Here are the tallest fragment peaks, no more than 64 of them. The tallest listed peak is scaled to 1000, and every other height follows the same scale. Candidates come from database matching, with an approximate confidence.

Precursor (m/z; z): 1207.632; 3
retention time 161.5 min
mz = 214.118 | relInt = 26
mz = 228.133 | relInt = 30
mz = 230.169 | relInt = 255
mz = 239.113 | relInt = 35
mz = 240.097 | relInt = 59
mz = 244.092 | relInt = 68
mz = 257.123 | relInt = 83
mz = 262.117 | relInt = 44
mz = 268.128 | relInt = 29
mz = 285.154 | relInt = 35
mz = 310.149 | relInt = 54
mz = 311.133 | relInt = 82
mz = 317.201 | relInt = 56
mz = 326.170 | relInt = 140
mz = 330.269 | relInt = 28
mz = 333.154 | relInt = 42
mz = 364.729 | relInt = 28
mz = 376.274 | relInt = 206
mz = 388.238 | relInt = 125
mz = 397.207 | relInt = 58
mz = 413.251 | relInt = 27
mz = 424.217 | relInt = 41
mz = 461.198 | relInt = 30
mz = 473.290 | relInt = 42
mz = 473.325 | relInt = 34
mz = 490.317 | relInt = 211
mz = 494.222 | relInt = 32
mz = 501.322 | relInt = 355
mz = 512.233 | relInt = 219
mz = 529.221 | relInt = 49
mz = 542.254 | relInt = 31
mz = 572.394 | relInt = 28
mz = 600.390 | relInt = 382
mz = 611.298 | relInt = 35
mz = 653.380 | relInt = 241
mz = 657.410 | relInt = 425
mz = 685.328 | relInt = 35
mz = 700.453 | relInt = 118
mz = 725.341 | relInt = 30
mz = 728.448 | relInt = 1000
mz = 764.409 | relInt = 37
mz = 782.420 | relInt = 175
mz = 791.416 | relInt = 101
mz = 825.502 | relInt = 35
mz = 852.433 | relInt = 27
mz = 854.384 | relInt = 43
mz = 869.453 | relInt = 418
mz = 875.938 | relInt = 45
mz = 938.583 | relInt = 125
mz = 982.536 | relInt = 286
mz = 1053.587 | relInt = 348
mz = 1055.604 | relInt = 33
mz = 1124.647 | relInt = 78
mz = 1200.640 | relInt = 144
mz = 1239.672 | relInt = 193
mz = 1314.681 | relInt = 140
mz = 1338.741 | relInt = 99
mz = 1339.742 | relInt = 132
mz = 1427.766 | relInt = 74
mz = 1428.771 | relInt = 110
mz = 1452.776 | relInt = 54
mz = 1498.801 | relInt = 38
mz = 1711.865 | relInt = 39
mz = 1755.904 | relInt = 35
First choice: [+229.1629]-SALVGAPLDADVNEEGVQQALNFALSEYNK[+229.1629]
Conf.: very strong, 99%
Theoretical neutral mass: 3619.8776 Da
Share of listed intensity explained: 84%
Backbone bonds with an ion: 22 of 29
Organism: Felis catus
Neutral mass: 3619.874 Da
Peaks accounted for: {"728.448": "b6", "657.410": "b5", "869.453": "y5", "600.390": "b4", "501.322": "b3", "982.536": "y6", "230.169": "intact tag", "653.380": "y3", "512.233": "internal PLDAD", "490.317": "y2", "376.274": "y1", "1239.672": "b11", "782.420": "y4", "1200.640": "y8", "326.170": "internal PLD", "1314.681": "y9", "1339.742": "b12 M+1", "938.583": "b8", "388.238": "b2", "700.453": "a6", "1428.771": "y10 M+1", "1338.741": "b12", "257.123": "internal QQ", "1124.647": "b10", "1427.766": "y10", "244.092": "internal NE", "397.207": "internal APLD", "317.201": "b1", "1452.776": "b13", "262.117": "internal NF", "473.290": "y2-NH3", "333.154": "internal NFA", "1498.801": "y11", "764.409": "y4-H2O", "825.502": "b7", "611.298": "internal PLDADV", "285.154": "internal GVQ", "473.325": "a3", "228.133": "internal VQ", "572.394": "a4", "852.433": "y5-NH3", "214.118": "internal VN"}

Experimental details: Organism: Felis catus. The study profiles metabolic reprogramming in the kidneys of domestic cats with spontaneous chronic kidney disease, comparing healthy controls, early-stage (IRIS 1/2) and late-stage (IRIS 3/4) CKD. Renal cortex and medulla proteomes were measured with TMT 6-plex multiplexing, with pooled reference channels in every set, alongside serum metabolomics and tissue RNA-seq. Sample details: material: kidney cortex. Proteins were proteolysed with trypsin. Instrument | Orbitrap Fusion Lumos.